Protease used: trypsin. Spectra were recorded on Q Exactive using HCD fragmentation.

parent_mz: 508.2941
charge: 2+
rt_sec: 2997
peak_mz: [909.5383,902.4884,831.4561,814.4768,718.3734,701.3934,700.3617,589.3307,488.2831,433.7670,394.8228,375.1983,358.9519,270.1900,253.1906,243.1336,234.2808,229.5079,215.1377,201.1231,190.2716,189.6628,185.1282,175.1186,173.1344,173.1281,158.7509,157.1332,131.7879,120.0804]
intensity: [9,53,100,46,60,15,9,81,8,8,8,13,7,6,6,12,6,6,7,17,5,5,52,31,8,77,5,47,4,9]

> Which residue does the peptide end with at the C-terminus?
R = arginine.

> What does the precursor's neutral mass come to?
Subtract 1.00728 from the m/z and multiply the result by 2: 1014.574 Da.

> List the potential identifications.
IALETLAER
Confidence in the match: very strong, 99%

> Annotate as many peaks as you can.
157.1332 → a2
175.1186 → y1
185.1282 → b2
215.1377 → int. TL
243.1336 → int. LE
375.1983 → y3
488.2831 → y4
589.3307 → y5
700.3617 → y6-H2O
718.3734 → y6
831.4561 → y7
902.4884 → y8

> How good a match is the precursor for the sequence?
From the calculated m/z, 508.2928, an error of +2.6 ppm follows.

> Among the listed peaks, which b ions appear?
b2.